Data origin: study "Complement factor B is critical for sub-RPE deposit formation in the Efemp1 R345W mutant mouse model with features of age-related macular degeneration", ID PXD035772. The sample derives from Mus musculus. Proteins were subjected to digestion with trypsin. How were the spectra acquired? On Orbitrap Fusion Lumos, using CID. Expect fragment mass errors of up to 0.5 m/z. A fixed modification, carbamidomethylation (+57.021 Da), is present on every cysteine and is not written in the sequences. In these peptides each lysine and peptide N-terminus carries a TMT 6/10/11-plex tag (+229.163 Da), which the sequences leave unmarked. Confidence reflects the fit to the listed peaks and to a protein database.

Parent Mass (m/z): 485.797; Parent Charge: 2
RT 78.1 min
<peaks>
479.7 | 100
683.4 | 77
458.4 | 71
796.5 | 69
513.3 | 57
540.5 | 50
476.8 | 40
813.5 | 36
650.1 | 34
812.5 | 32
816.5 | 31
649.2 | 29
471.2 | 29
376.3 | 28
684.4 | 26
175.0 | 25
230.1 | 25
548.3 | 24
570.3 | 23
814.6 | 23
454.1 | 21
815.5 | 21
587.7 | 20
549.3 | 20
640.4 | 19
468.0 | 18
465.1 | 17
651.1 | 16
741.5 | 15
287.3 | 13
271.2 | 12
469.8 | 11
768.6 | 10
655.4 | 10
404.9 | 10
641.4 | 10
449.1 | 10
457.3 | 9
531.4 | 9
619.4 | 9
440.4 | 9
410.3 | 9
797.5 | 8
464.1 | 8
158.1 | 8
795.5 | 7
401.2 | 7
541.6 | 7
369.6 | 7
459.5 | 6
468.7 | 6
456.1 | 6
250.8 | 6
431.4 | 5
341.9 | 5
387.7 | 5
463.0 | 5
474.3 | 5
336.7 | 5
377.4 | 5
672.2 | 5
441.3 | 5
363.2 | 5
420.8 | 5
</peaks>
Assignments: 158.1 -> y1-NH3 | 175.0 -> y1 | 271.2 -> y2-NH3 | 287.3 -> b1 | 458.4 -> y4 | 459.5 -> y4 isotope | 476.8 -> p-H2O++ | 513.3 -> b3 | 570.3 -> b4 | 655.4 -> a5 | 683.4 -> b5 | 684.4 -> y6 | 796.5 -> b6 | 797.5 -> b6 isotope
Possible peptides:
1) GPEGLLR - almost certain, 98%
Elemental formula: C40[13C]4H76N11[15N]O12 | Calculated mass: 969.5810 Da | Protein: C-type lectin domain family 2 member L (Clec2l, P0C7M9) | Protein positions: 37-43 | Neutral mass: 969.579 Da | Residues the ladder does not order: P2-E3